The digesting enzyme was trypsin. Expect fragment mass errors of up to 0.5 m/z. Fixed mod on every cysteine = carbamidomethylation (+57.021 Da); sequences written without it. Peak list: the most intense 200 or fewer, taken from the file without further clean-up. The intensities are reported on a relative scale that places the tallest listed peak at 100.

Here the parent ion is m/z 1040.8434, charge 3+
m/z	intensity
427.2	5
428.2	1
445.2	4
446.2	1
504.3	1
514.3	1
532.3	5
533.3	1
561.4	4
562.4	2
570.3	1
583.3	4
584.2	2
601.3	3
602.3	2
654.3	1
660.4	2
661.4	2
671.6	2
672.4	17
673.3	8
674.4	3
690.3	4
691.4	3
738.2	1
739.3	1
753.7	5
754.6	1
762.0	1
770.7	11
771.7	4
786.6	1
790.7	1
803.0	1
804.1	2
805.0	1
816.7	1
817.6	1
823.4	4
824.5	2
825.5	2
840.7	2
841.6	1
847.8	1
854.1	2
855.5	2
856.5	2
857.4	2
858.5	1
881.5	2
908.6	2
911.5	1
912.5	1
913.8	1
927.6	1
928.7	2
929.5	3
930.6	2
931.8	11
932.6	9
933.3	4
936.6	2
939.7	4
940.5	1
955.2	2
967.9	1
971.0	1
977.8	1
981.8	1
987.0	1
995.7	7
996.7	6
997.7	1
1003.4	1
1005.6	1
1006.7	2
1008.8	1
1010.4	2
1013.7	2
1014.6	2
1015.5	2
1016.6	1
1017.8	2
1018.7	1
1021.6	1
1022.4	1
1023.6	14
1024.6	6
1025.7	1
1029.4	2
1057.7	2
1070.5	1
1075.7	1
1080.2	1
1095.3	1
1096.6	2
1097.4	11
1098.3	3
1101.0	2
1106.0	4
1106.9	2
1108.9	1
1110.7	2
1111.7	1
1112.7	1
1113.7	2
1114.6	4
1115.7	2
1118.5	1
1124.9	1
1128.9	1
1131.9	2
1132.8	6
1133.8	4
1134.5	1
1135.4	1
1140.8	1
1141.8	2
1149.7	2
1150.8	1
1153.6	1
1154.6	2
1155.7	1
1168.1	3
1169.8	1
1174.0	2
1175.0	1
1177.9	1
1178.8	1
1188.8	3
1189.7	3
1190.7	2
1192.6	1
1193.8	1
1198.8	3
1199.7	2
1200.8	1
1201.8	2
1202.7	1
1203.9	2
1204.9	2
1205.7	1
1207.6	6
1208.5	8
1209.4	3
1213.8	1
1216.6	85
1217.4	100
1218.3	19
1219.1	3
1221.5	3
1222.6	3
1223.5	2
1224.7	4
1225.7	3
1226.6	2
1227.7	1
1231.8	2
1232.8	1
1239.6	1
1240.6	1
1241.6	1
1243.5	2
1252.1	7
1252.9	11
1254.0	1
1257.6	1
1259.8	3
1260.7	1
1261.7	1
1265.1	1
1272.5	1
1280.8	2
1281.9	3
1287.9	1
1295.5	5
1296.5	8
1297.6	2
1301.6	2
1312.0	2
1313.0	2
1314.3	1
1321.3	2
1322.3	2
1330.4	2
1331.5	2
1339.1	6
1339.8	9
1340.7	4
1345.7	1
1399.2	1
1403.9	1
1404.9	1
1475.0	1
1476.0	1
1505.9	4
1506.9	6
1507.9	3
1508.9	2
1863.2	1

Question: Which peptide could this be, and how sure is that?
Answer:
1. (ac)-ATTESSAPAATTQPASTPLANSSLYVGDLEK (99%)

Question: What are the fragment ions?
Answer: 427.2 = b(4)-18, 428.2 = b(4)-18 isotope, 445.2 = b(4), 446.2 = b(4) isotope, 532.3 = b(5), 533.3 = b(5) isotope, 561.4 = y(5), 562.4 = y(5) isotope, 601.3 = b(6)-18, 660.4 = y(6), 672.4 = b(7)-18, 673.3 = b(7)-18 isotope, 690.3 = b(7), 804.1 = y(15)^2+, 823.4 = y(7), 824.5 = y(7) isotope, 929.5 = b(10), 930.6 = b(10) isotope, 931.8 = y(18)^2+, 995.7 = y(19)^2+, 1023.6 = y(9), 1024.6 = y(9) isotope, 1096.6 = y(21)^2+, 1110.7 = y(10), 1111.7 = y(10) isotope, 1216.6 = y(24)^2+, 1224.7 = y(11), 1225.7 = y(11) isotope, 1259.8 = b(13), 1260.7 = b(13) isotope, 1505.9 = y(14)

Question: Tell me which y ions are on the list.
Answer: y5, y6, y7, y9, y10, y11, y14, y15, y18, y19, y21 and y24.